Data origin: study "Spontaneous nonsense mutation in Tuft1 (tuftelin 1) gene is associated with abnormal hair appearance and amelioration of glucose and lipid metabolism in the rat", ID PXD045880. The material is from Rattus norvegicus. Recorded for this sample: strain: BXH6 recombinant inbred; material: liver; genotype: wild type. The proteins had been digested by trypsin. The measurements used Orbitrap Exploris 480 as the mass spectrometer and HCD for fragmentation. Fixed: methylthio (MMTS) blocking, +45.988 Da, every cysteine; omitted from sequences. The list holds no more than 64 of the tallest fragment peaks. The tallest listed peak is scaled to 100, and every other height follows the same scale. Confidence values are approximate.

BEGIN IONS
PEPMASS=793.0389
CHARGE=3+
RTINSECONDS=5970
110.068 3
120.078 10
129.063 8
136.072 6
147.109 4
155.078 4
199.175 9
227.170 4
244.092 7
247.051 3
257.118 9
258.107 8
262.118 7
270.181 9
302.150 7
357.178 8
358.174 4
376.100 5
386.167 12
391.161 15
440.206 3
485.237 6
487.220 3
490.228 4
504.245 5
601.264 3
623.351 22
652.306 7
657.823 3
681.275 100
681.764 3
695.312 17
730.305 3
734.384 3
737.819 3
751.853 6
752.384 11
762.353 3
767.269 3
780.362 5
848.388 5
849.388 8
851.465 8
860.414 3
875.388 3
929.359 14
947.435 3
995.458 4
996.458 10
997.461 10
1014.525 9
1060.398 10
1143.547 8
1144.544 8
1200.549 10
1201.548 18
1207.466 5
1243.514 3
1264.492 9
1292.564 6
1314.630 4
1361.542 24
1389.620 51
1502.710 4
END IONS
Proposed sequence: GAQEVFNELPCEYVEPHELK (0.99)
Modified residues: only the fixed ones
Monoisotopic mass: 2376.0766 Da
Precursor error: +7.7 ppm
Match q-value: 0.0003
Organism: Rattus norvegicus
What each peak is: 1389.620 = y11 | 623.351 = y5 | 695.312 = y11++ | 391.161 = internal-FNE | 386.167 = b4 | 996.458 = y16++ | 1014.525 = y8 | 851.465 = y7 | 357.178 = internal-QEV | 751.853 = y12++ | 485.237 = b5 | 1292.564 = y10 | 376.100 = internal-PCE | 504.245 = internal-QEVF | 1502.710 = y12 | 490.228 = internal-EVFN | 358.174 = a4 | 734.384 = y6-H2O | 767.269 = internal-PCEYVE | 875.388 = b8